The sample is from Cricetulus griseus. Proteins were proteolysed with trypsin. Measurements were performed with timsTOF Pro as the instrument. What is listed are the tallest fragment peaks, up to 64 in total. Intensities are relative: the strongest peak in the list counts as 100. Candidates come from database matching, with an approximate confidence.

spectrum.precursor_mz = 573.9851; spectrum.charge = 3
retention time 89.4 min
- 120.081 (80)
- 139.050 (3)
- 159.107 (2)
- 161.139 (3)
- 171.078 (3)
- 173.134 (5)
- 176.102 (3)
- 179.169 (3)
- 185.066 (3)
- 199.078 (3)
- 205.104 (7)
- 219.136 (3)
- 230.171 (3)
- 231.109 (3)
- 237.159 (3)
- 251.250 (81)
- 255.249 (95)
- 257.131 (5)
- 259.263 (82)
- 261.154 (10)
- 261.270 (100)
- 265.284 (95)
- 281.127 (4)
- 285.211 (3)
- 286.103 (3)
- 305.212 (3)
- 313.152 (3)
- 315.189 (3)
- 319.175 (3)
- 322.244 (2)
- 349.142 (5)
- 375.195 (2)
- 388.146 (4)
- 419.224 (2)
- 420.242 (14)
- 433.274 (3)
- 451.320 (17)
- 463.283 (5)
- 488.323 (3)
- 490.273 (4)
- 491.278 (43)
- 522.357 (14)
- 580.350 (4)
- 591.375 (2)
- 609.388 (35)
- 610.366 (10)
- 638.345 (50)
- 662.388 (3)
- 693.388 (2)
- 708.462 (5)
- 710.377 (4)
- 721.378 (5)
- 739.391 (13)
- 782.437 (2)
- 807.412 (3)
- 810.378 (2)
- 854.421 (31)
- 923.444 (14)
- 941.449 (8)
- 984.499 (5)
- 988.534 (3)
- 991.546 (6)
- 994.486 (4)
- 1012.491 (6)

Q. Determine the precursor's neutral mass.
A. 1718.933 Da, obtained as 3 × (m/z − 1.00728).

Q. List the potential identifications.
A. [TMTpro]-DAFTDSAVSAK[TMTpro], 0.99

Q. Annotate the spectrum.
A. y1 +K[TMTpro] at 451.320; y2 +A at 522.357; y3 +S at 609.388; y4 +V at 708.462; b1 +[TMTpro]-D at 420.242; b2 +A at 491.278; b3 +F at 638.345; b4 +T at 739.391; b5 +D at 854.421; b6 +S at 941.449; b7 +A at 1012.491; y3-H2O at 591.375; b4-H2O at 721.378; b6-H2O at 923.444; b7-H2O at 994.486; a2 at 463.283; a7 at 984.499; imm F at 120.081; whole tag at 305.212

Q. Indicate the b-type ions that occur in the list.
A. b1, b2, b3, b4, b5, b6 and b7.

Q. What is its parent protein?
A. Ataxin-2 isoform X3 (Atxn2, A0A9J7FYN4), residues 316 to 326; number of other genes with the same peptide: 3.

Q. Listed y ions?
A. y1, y2, y3 and y4.

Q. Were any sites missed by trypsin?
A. Missed sites: 0.